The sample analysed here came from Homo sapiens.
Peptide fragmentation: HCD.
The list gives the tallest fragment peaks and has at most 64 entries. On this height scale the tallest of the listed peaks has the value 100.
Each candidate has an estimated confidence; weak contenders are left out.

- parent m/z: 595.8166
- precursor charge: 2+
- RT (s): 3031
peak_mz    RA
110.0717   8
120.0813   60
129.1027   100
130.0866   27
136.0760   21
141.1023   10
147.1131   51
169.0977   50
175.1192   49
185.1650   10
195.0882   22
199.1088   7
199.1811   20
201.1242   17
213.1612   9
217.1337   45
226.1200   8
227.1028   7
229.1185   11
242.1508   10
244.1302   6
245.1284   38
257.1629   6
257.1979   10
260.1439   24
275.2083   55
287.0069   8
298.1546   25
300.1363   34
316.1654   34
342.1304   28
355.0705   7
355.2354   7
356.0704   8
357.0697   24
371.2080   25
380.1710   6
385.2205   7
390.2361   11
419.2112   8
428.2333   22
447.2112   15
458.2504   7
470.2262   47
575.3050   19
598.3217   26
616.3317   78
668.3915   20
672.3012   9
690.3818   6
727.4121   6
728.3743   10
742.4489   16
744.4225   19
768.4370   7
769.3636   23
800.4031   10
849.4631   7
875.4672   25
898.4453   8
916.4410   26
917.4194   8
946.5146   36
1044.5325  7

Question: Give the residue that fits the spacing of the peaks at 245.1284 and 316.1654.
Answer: Difference 71.0370, in line with alanine (A) (residue mass 71.0371).

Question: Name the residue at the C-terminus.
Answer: Residue: lysine (K).

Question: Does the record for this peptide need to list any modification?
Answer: None to report.

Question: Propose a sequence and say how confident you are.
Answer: FPAMKPEDKK
Confidence: 99%

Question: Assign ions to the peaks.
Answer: 120.08 Imm-F, 129.10 y1-H2O, 130.09 y1-NH3, 141.10 internal PA-CO, 147.11 y1, 169.10 internal PA, 199.11 internal PE-CO, 217.13 a2, 227.10 internal PE, 244.13 internal DK, 245.13 b2, 257.20 y2-H2O, 260.14 internal MK, 275.21 y2, 298.15 b3-H2O, 300.14 internal PAM, 316.17 b3, 342.13 internal PED, 390.24 y3, 419.21 a4, 428.23 internal PAMK, 447.21 b4, 470.23 internal KPED, 575.31 b5, 598.32 y5-H2O, 616.33 y5, 727.41 y6-NH3, 744.42 y6, 875.47 y7, 916.44 b8, 946.51 y8, 1044.53 b9

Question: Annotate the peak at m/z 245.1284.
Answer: m/z 245.1284 = b2; the first 2 residues (FP), charge 1+.

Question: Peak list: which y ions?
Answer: y1, y2, y3, y5, y6, y7 and y8.